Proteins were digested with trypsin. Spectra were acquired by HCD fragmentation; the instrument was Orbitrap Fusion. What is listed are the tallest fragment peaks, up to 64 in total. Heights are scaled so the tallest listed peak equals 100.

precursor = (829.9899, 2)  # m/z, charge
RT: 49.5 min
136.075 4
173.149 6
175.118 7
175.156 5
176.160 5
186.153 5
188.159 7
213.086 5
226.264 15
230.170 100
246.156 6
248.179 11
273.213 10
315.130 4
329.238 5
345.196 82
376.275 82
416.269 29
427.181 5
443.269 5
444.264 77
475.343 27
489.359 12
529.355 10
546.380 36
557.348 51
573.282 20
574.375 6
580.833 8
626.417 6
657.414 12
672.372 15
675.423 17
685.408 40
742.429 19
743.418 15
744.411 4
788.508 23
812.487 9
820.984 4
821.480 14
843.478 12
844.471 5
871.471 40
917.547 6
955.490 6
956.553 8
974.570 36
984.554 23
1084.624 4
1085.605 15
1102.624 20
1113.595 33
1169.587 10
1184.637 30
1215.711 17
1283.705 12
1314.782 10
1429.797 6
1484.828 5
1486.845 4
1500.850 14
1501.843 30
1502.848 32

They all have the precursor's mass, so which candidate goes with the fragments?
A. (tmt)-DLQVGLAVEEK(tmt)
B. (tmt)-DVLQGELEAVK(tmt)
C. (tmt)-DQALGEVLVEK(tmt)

(tmt)-DVLQGELEAVK(tmt), choice B. Ion types: b and y; matched: 8 for A, 20 for B and 4 for C.

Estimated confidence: 0.99
Marked peaks:
230.17  intact tag
315.13  internal QGE
345.20  b1+
376.28  y1+
416.27  a2+
444.26  b2+
475.34  y2+
529.36  a3+
546.38  y3+
557.35  b3+
657.41  y4-H2O+
675.42  y4+
685.41  b4+
742.43  b5+
788.51  y5+
820.98  p-H2O++
821.48  p-NH3++
843.48  a6+
871.47  b6+
917.55  y6+
956.55  y7-H2O+
974.57  y7+
984.55  b7+
1084.62  y8-H2O+
1085.61  y8-NH3+
1102.62  y8+
1113.60  b8+
1184.64  b9+
1215.71  y9+
1283.71  b10+
1314.78  y10+